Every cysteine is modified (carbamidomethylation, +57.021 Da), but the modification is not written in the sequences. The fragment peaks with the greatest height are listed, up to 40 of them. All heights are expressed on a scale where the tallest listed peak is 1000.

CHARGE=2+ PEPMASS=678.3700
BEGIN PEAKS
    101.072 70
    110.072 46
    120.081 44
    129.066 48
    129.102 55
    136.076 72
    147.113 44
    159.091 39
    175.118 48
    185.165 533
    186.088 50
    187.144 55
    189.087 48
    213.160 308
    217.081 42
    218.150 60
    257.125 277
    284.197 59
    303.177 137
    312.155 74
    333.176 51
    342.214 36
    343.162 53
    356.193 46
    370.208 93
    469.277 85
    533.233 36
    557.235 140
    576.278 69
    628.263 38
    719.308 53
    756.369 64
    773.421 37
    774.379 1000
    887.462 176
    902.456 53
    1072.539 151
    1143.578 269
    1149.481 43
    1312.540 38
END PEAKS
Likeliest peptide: LVAGQIPTGWDAK - high
Molecular formula: C62H98N16O18 | Calculated monoisotopic mass: 1354.7245 Da | Mass error: +0.7 ppm | Explained intensity: 79% | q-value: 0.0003 | Source protein: Fatty acid synthase subunit alpha (SMACR_00841, A0A8S8ZM27) | Residues: 709-721 | Protein's organism: Sordaria macrospora | Precursor neutral mass: 1354.725 Da
Fragment assignments: 101.072: Q immonium; 129.066: int. AG; 129.102: y(1)-H2O; 147.113: y(1); 159.091: W immonium; 185.165: a(2); 186.088: int. GQ; 213.160: b(2); 218.150: y(2); 257.125: int. AGQ; 284.197: b(3); 333.176: y(3); 356.193: int. VAGQ; 370.208: int. AGQI; 469.277: b(5); 557.235: int. PTGWD; 576.278: y(5); 756.369: y(7)-H2O; 774.379: y(7); 887.462: y(8); 1072.539: y(10); 1143.578: y(11)

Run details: Species sampled: Sordaria macrospora. The sample: material: mycelium; medium: biomalt maize medium (BMM), liquid; time: 3 days growth; extract: anti-TagRFP-T pulldown, in-gel tryptic digest. Peptides were generated by digestion with trypsin. The spectra were recorded on Q Exactive HF. Processing: isotope clusters collapsed and converted to charge 1; other peaks left as measured.